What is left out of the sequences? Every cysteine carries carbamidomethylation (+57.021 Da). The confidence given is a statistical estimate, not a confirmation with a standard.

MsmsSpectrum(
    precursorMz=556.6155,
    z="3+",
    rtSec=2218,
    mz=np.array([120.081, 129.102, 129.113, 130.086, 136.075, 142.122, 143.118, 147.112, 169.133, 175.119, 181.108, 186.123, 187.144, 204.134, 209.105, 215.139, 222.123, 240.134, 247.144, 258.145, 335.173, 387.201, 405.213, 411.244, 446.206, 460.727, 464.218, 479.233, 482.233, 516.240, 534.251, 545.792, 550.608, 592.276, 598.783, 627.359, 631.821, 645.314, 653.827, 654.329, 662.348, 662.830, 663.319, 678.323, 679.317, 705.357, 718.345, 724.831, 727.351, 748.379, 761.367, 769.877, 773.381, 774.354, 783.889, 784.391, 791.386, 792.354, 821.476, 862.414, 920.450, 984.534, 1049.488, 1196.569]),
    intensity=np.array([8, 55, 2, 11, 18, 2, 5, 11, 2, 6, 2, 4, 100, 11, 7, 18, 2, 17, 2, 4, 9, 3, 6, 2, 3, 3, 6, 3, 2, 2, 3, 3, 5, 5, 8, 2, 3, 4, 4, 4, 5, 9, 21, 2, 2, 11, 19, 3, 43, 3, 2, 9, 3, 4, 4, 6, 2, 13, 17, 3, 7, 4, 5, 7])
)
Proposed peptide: TIEKFEKEAQEMGK
How sure: near certain, 99%
Mods: none; Monoisotopic mass: 1666.8236 Da; Error: +0.6 ppm; Share of listed intensity explained: 78%; Bonds covered: 13 of 13; Residues whose order the peaks leave open: none
Labelled peaks:
187.144: a2
129.102: y1-H2O
727.351: y12^2+
663.319: y6
718.345: y12-H2O^2+
215.139: b2
240.134: int EK-H2O
792.354: y7
204.134: y2
147.112: y1
130.086: y1-NH3
335.173: y3
662.830: y11^2+
598.783: y10^2+
120.081: Imm-F
1196.569: y10
920.450: y8
405.213: int EKF
784.391: y13^2+ M+1
464.218: y4
592.276: y5
1049.488: y9
550.608: p-H2O^3+
258.145: int EK
186.123: y2-H2O
654.329: y11-H2O^2+ M+1
774.354: y7-H2O
783.889: y13^2+
653.827: y11-H2O^2+
446.206: y4-H2O
387.201: int EKF-H2O
534.251: int EKFE
748.379: b6
460.727: y8^2+
761.367: b13^2+
516.240: y9-H2O^2+

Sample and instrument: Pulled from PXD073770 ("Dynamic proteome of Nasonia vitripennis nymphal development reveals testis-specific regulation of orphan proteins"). This sample is of Nasonia vitripennis origin. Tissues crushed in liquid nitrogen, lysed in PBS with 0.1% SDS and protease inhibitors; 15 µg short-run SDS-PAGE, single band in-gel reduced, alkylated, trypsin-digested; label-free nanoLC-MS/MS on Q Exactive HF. The enzyme used for digestion was trypsin. Measurements were performed with Q Exactive HF as the instrument.